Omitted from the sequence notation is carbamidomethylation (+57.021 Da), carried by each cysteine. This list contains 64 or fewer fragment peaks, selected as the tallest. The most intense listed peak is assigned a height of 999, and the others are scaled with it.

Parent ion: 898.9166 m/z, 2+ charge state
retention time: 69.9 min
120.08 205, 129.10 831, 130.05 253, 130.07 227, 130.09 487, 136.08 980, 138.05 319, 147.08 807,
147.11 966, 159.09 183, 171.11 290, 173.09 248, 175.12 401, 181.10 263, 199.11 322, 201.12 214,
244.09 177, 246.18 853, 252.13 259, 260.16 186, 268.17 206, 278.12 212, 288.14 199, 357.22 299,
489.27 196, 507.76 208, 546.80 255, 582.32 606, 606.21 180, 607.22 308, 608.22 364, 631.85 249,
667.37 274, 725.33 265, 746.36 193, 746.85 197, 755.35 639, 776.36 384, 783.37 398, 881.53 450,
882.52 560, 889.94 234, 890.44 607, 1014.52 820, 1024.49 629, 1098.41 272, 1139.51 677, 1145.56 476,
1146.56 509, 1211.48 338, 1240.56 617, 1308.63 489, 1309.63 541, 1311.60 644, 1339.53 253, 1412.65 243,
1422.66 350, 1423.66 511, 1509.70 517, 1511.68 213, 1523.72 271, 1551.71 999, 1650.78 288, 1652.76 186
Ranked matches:
1. WTPTATN[Deamidated]GLELNYCR	99%
Formula: C78H117N21O26S; Calculated monoisotopic mass: 1795.8199 Da; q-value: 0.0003; Protein match: Macrophage stimulating 1 (mst1, A0A8P4K5J9); Location: 200-214; Protein's organism: Dicentrarchus labrax; Neutral mass: 1795.819 Da; Order taken from the database: W1-T2, G8-E10, L11-C14
Peaks accounted for: immonium Y 136.08 | immonium W 159.09 | y1 175.12 | b2 288.14 | y5 725.33 | y13^2 755.35 | y8 1024.49 | y9 1139.51 | y10 1240.56 | y11 1311.60 | y12 1412.65 | y13 1509.70

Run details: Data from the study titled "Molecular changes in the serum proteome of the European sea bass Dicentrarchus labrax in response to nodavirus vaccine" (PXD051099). Organism: Dicentrarchus labrax. Experimental condition: material: blood serum. Peptides were produced with trypsin as the protease. Mass spectrometer: Orbitrap Exploris 480.